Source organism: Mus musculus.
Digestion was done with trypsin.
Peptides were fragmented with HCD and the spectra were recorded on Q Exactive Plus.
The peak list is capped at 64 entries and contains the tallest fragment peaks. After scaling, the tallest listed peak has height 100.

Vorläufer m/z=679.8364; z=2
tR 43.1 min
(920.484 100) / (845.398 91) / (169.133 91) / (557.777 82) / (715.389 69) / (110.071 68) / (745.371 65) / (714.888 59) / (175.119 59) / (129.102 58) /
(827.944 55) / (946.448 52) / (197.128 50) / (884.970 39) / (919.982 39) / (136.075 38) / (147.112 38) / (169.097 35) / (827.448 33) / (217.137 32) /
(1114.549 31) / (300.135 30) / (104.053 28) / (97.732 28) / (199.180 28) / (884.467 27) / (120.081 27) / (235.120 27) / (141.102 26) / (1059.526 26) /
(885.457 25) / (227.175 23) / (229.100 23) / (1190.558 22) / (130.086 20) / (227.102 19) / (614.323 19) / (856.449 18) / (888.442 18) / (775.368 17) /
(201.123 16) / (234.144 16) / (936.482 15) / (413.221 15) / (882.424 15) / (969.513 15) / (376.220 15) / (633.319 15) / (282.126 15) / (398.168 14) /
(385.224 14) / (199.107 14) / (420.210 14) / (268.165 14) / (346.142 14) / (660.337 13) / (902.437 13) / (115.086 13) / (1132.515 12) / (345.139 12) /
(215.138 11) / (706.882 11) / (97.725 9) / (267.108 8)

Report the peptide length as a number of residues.
Number of residues: 13.

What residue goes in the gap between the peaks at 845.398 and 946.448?
Gap of 101.050 observed, consistent with residue mass 101.048 for threonine (T).

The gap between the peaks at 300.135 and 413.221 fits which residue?
Here the gap is 113.086, a match for leucine or isoleucine (L/I) with its residue mass of 113.084.

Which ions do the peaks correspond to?
147.112 -> y1 | 376.220 -> y4 | 633.319 -> y6 | 845.398 -> y8 | 946.448 -> y9 | 1059.526 -> y10 | 1190.558 -> y11 | 169.097 -> b2 | 300.135 -> b3 | 413.221 -> b4 | 129.102 -> y1-H2O | 130.086 -> y1-NH3 | 282.126 -> b3-H2O | 141.102 -> a2 | 385.224 -> a4 | 104.053 -> immonium M

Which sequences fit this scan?
APMLTPDQEAGTK
Reliability: 99%
Alternatives: none close

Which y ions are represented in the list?
y1, y4, y6, y8, y9, y10 and y11.

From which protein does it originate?
Plexin-A3 (Plxna3, P70208), residues 1616 to 1628.

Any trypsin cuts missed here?
Zero missed sites.

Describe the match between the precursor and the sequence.
The calculated m/z is 679.8347, so the error is +2.6 ppm.